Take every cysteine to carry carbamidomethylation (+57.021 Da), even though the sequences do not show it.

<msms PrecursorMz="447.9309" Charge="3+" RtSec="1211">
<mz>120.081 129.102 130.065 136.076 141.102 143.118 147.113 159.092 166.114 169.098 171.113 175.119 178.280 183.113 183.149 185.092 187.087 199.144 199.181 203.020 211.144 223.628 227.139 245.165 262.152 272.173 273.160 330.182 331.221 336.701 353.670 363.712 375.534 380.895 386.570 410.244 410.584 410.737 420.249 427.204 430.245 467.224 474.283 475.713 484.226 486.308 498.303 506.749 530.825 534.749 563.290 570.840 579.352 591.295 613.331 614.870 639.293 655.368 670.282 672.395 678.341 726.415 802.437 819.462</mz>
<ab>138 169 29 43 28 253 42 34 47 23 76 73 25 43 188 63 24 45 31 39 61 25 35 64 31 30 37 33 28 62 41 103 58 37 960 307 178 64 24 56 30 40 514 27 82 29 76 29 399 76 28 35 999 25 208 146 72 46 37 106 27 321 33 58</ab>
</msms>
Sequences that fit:
#1 (ac)-AAPIKFPFRPR (0.99)
PTMs: acetylation on the N-terminus; Formula: C65H100N18O13; Calculated mass: 1340.7717 Da; Precursor mass error: -0.6 ppm; Protein: CKLF-like MARVEL transmembrane domain-containing protein 2A (Cmtm2a, Q9DAR1); Protein positions: 2-12; Taxon: Mus musculus; Stretches of unproven order: P7-R9
What each peak is:
120.08,imm(F)
175.12,y1
185.09,b2
272.17,y2
336.70,y5++
386.57,y9+++
474.28,y7++
486.31,int. PIKF
530.83,y8++
570.84,y9-NH3++
579.35,y9++
614.87,y10++
655.37,y5-NH3
672.40,y5
802.44,y6-NH3
819.46,y6

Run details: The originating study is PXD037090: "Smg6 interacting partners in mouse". Sample: Mus musculus. Sample conditions: material: chromatoid body from testis; genotype: control (Smg6 floxed, Ngn3-Cre negative); extract: DDX4 immunoprecipitation (chromatoid body isolation). The protease here was trypsin. Fragmentation by HCD; spectra measured on LTQ Orbitrap Elite.